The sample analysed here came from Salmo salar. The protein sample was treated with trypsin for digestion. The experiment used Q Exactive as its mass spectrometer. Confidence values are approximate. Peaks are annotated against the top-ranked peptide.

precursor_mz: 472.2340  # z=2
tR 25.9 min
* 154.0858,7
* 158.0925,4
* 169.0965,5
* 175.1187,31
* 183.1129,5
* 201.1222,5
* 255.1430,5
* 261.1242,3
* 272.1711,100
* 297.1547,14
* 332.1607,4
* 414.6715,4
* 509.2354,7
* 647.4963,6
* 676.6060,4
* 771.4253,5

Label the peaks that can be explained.
ion	m/z
y1-17	158.0925
internal PA	169.0965
y1	175.1187
y2-17	255.1430
b2	261.1242
y2	272.1711
internal PAQ	297.1547
b3	332.1607
internal PAQPD	509.2354

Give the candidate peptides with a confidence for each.
- YPAQPDPR (confidence 95%)